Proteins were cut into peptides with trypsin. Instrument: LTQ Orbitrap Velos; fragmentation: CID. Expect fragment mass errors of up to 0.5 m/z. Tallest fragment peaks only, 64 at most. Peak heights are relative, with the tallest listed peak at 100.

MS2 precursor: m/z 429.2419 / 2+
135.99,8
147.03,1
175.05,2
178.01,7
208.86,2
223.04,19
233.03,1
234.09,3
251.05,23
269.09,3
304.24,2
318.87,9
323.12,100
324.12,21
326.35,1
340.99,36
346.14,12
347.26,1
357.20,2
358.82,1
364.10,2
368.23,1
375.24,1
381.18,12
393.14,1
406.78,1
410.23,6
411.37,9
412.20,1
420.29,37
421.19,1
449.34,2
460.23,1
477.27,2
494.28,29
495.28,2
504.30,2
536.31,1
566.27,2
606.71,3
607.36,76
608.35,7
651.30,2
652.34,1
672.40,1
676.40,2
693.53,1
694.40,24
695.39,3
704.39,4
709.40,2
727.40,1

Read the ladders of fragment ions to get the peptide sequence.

A neutral mass of 856.469 Da follows from the precursor at m/z 429.2419 with charge 2+.

Reading the y ions from the C-terminus, with water plus a proton (19.018) as the start:
y2 234.09: +215.07 = a gap that fits K/Q + S, or N + T (order open)
y3 381.18: +147.09 = F
y4 494.28: +113.10 = L/I
y5 607.36: +113.08 = L/I
y6 694.40: +87.04 = S
From the last y ion to the whole peptide (MH+): 163.08 = Y

That gives YSLLF<215.07>; these steps do not settle the rest. Read L as L or I.

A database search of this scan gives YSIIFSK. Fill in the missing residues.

The gap of 215.07 is SK, calculated 215.127.
Its calculated mass is 856.469 Da, and the precursor gives 856.469.

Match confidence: 99%
Ion assignments: 223.04 is a2, 234.09 is y2, 251.05 is b2, 346.14 is b3-H2O, 381.18 is y3, 420.29 is p-H2O(2+), 494.28 is y4, 495.28 is y4 isotope, 607.36 is y5, 608.35 is y5 isotope, 676.40 is y6-H2O, 694.40 is y6, 695.39 is y6 isotope